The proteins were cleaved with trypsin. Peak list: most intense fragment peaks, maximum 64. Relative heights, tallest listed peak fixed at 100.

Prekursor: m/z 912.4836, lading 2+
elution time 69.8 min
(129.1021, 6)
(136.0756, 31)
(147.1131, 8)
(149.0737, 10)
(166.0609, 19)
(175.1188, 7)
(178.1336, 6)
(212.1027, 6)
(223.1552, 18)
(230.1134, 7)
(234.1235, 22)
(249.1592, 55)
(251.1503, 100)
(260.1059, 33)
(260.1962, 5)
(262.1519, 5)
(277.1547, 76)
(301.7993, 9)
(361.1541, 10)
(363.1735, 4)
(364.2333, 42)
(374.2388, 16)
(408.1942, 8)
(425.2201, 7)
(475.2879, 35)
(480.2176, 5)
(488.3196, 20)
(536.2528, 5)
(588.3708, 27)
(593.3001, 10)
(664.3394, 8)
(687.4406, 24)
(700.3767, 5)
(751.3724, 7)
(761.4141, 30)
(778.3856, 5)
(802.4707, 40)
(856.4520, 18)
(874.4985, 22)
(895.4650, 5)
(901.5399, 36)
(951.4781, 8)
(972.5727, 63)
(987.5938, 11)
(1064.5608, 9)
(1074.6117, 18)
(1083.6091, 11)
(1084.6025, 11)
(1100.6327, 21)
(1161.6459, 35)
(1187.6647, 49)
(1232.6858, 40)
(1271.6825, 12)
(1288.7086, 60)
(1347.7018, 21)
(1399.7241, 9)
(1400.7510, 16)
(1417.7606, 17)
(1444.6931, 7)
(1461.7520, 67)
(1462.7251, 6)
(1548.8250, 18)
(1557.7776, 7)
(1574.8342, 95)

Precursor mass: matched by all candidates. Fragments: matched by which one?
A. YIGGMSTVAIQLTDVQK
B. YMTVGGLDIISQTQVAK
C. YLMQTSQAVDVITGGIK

The peptide is YLMQTSQAVDVITGGIK (C). Compare the matched b and y ions: 3 for A, 4 for B and 15 for C.

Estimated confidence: 99%
Peak identities: y1-H2O = 129.1021 | immonium Y = 136.0756 | y1 = 147.1131 | int(QT-H2O) = 212.1027 | int(QT) = 230.1134 | a2 = 249.1592 | int(MQ) = 260.1059 | y2 = 260.1962 | b2 = 277.1547 | int(MQT) = 361.1541 | y4 = 374.2388 | b3 = 408.1942 | y5 = 475.2879 | b4 = 536.2528 | y6 = 588.3708 | y7 = 687.4406 | y14-NH3^2 = 700.3767 | y8 = 802.4707 | y9 = 901.5399 | y10 = 972.5727 | y11-NH3 = 1083.6091 | y11 = 1100.6327 | y12 = 1187.6647 | y13-NH3 = 1271.6825 | y13 = 1288.7086